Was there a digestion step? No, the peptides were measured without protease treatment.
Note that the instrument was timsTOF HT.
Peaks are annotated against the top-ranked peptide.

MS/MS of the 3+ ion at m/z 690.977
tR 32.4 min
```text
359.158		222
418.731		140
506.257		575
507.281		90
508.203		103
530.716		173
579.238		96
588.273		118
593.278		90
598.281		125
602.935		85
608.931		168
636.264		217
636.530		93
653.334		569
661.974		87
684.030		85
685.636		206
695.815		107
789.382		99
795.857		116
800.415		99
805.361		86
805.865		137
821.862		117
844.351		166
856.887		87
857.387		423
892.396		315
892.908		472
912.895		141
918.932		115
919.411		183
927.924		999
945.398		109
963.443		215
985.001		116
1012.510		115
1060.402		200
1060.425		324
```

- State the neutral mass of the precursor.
  M = (m/z − 1.00728) × 3 = 2069.909 Da.

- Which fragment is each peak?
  {"653.334": "y5+", "800.415": "y6+", "856.887": "y14++", "892.396": "y15++", "927.924": "y16++", "359.158": "b4+", "945.398": "b9+", "1060.425": "b10+", "530.716": "b10++", "579.238": "b11++", "636.264": "b12++", "912.895": "b16++", "918.932": "y16-H2O++", "919.411": "y16-NH3++"}

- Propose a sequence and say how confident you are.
  SEAAADREDDPNFFKMVE (confidence 99%)

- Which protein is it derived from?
  Glutamate dehydrogenase 1, mitochondrial (Glud1, P26443), residues 54 to 71.

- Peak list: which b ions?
  b4, b9, b10, b11, b12 and b16.

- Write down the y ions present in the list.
  y5, y6, y14, y15 and y16.

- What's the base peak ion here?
  m/z 927.924, ion y16++, the last 16 residues (AAADREDDPNFFKMVE), charge 2+.